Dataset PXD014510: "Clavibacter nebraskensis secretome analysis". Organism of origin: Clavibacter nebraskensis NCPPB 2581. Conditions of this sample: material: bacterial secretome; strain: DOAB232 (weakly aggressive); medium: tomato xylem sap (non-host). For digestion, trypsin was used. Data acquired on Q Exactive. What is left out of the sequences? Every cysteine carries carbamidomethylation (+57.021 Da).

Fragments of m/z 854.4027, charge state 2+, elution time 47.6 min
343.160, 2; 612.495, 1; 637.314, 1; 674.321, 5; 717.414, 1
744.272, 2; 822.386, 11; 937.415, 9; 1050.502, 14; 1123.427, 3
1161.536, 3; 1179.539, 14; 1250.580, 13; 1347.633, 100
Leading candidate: SATTPAEIDNAEWFR
Match confidence: 99%
Mods: none | Monoisotopic mass: 1706.7900 Da | Explained intensity: 96% | Cleavages seen: 7 of 14 | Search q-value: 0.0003 | From protein: Levan fructotransferase (CMN_00371, A0AAI8ZFK5) | Organism: Clavibacter nebraskensis | Stretches of unproven order: S1-T4, N10-A11, E12-R15
Ions assigned: 637.314 [y4] | 822.386 [y6] | 937.415 [y7] | 1050.502 [y8] | 1179.539 [y9] | 1250.580 [y10] | 1347.633 [y11] | 674.321 [y11²⁺] | 1161.536 [y9-H2O] | 343.160 [b4-H2O]